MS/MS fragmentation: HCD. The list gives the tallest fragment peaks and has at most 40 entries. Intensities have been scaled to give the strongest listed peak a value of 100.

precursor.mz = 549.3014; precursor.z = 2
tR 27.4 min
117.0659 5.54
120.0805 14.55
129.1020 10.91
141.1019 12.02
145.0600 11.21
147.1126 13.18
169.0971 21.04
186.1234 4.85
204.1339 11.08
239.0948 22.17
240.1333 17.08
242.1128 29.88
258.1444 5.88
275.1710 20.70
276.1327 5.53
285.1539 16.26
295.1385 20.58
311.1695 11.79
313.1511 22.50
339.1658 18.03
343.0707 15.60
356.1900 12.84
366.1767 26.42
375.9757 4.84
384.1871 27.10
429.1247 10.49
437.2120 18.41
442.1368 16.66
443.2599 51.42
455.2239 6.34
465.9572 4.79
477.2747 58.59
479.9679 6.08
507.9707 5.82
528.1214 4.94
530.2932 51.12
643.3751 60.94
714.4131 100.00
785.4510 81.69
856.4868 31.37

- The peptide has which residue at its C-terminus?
  That is lysine (K).

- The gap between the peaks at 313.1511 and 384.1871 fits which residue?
  The separation is 71.0360, consistent with alanine (A) at residue mass 71.0371.

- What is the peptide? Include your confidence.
  SGPAAALSPAAGK
Confidence: 99%

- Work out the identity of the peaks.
  117.07 a2; 129.10 y1-H2O; 141.10 internal PA-CO; 145.06 b2; 147.11 y1; 169.10 internal PA; 186.12 y2-H2O; 204.13 y2; 240.13 internal PAA; 242.11 b3; 258.14 y3-NH3; 275.17 y3; 285.15 a4; 295.14 b4-H2O; 311.17 internal PAAA; 313.15 b4; 356.19 a5; 366.18 b5-H2O; 384.19 b5; 437.21 b6-H2O; 443.26 y5; 455.22 b6; 477.27 y11 2+; 530.29 y6; 643.38 y7; 714.41 y8; 785.45 y9; 856.49 y10